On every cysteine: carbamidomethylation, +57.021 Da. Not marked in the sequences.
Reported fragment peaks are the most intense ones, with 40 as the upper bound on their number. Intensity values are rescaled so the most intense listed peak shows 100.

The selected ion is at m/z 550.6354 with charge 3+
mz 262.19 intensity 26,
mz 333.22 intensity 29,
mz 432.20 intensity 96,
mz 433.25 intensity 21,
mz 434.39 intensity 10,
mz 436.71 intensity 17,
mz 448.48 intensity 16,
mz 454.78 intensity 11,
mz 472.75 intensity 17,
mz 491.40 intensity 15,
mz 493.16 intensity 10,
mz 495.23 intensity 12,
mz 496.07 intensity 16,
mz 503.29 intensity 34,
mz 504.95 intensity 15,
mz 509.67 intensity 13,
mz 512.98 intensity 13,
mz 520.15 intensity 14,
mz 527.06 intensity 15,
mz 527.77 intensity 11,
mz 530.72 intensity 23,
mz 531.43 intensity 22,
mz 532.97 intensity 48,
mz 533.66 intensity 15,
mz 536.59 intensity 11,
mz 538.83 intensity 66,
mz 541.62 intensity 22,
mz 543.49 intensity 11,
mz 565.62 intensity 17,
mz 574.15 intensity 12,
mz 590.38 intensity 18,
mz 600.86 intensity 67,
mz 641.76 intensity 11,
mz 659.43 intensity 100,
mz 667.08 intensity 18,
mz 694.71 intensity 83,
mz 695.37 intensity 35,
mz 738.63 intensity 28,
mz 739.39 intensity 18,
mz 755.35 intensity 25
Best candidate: LGEAASLIYAASAVASR [fairly high, 90%]
PTMs: none
Elemental formula: C72H120N20O24
Theoretical neutral mass: 1648.8784 Da
Error: +3.6 ppm
Matched intensity: 56%
Bonds covered: 9 of 16
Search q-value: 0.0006
Species: Trypanosoma brucei
Precursor neutral mass: 1648.884 Da
Order not fixed by the main ion series: L1-L7, Y9-A10
Marked peaks:
mz 262.19 intensity 26 y(2),
mz 333.22 intensity 29 y(3),
mz 432.20 intensity 96 y(4),
mz 433.25 intensity 21 y(4) isotope,
mz 434.39 intensity 10 unknown,
mz 436.71 intensity 17 unknown,
mz 448.48 intensity 16 y(9)++,
mz 454.78 intensity 11 unknown,
mz 472.75 intensity 17 unknown,
mz 491.40 intensity 15 unknown,
mz 493.16 intensity 10 unknown,
mz 495.23 intensity 12 b(10)++,
mz 496.07 intensity 16 unknown,
mz 503.29 intensity 34 y(5),
mz 504.95 intensity 15 y(10)++,
mz 509.67 intensity 13 unknown,
mz 512.98 intensity 13 unknown,
mz 520.15 intensity 14 unknown,
mz 527.06 intensity 15 unknown,
mz 527.77 intensity 11 unknown,
mz 530.72 intensity 23 b(11)++,
mz 531.43 intensity 22 unknown,
mz 532.97 intensity 48 unknown,
mz 533.66 intensity 15 unknown,
mz 536.59 intensity 11 unknown,
mz 538.83 intensity 66 unknown,
mz 541.62 intensity 22 unknown,
mz 543.49 intensity 11 unknown,
mz 565.62 intensity 17 unknown,
mz 574.15 intensity 12 unknown,
mz 590.38 intensity 18 y(6),
mz 600.86 intensity 67 b(13)-H2O++,
mz 641.76 intensity 11 unknown,
mz 659.43 intensity 100 b(14)++,
mz 667.08 intensity 18 unknown,
mz 694.71 intensity 83 b(15)++,
mz 695.37 intensity 35 unknown,
mz 738.63 intensity 28 b(16)++,
mz 739.39 intensity 18 unknown,
mz 755.35 intensity 25 b(8)

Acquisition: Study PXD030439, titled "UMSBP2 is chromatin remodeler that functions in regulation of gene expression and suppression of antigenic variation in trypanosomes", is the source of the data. Biological source: Trypanosoma brucei. The sample: material: cell lysate; treatment: affinity pull-down with TbUMSBP2 bait; extract: high-salt eluate, SDS-PAGE gel band, tryptic digest. Proteolysis was carried out with trypsin. Instrument = LTQ Orbitrap; fragmentation = CID. MS2 resolution: low (0.5 m/z tolerance).